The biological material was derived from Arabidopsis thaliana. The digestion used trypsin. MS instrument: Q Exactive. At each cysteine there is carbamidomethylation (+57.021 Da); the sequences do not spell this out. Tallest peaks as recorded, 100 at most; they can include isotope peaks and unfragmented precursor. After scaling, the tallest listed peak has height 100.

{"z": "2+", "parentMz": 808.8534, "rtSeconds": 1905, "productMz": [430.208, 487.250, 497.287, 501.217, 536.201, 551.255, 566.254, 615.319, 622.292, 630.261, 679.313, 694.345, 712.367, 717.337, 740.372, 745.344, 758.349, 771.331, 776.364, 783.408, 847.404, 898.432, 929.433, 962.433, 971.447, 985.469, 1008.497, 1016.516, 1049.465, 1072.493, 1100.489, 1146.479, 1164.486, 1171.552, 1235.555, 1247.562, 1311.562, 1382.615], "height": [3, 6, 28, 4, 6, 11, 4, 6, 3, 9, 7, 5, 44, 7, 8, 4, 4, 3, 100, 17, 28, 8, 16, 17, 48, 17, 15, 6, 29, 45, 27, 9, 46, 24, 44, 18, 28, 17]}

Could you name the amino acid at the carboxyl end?
K (lysine).

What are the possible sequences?
SFAFDSDAPGAGM[Oxidation]AEK (prob. 0.99)

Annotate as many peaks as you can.
mz,ion
551.255,y5
622.292,y6
679.313,y7
776.364,y8
847.404,y9
962.433,y10
1049.465,y11
1164.486,y12
1311.562,y13
615.319,y7-CH4SO
712.367,y8-CH4SO
758.349,y8-H2O
783.408,y9-CH4SO
898.432,y10-CH4SO
985.469,y11-CH4SO
1100.489,y12-CH4SO
1146.479,y12-H2O
1247.562,y13-CH4SO
501.217,int(PGAGM[Oxidation]A)

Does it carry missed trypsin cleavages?
The peptide contains none.

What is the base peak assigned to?
That peak, m/z 776.364, is y8: the last 8 residues (PGAGMAEK), charge 1+.

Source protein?
Magnesium-chelatase subunit ChlH, chloroplastic (CHLH, Q9FNB0), residues 1178 to 1193; number of other genes with the same peptide: 1.

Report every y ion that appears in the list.
y5, y6, y7, y8, y9, y10, y11, y12 and y13.